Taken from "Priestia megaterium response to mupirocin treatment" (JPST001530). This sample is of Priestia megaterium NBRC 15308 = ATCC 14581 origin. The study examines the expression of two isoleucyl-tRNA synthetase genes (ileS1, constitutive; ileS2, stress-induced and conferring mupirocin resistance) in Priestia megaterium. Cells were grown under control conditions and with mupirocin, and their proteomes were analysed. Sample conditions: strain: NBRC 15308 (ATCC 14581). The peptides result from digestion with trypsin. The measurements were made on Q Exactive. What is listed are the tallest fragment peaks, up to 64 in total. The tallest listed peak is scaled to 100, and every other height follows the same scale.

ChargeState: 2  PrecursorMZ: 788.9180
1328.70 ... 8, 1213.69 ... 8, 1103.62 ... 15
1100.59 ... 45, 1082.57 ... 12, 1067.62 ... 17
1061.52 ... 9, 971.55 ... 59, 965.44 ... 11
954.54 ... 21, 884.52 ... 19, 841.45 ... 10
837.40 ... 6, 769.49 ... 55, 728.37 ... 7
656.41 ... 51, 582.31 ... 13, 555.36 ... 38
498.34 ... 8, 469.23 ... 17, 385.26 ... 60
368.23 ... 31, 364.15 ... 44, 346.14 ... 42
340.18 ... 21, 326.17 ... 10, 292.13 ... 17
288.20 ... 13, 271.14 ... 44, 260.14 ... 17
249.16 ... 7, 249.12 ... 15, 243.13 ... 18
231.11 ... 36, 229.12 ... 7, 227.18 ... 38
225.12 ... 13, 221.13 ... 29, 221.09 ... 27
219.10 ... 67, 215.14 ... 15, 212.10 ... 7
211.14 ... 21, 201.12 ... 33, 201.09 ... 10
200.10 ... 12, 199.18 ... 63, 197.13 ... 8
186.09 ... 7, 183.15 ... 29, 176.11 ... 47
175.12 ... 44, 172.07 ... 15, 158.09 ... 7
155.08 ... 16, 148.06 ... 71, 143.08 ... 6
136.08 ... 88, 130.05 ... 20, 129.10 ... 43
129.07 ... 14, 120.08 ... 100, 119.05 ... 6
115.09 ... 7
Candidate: FTDIESDITGLPIR (99%)
Modifications: none; Molecular formula: C70H113N17O24; Calculated mass: 1575.8144 Da; Precursor error: +4.4 ppm; Matched intensity: 51%; Cleavages seen: 12 of 13; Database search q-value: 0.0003; Protein match: HAD hydrolase, IIB family protein (BG04_4363, A0A0B6AKI7); Measured neutral mass: 1575.821 Da; Stretches of unproven order: F1-T2
Interpreted peaks: 175.12: y1 +R, 288.20: y2 +I, 385.26: y3 +P, 498.34: y4 +L, 555.36: y5 +G, 656.41: y6 +T, 769.49: y7 +I, 884.52: y8 +D, 971.55: y9 +S, 1100.59: y10 +E, 1328.70: y12 +DI, 249.12: b2 +FT, 364.15: b3 +D, 158.09: y1-NH3, 368.23: y3-NH3, 1082.57: y10-H2O, 231.11: b2-H2O, 346.14: b3-H2O, 221.13: a2, 183.15: int(LP-CO), 197.13: int(IT-H2O), 201.12: int(DI-CO), 211.14: int(LP), 215.14: int(IT), 225.12: int(IE-H2O), 229.12: int(DI), 243.13: int(IE), 120.08: imm. F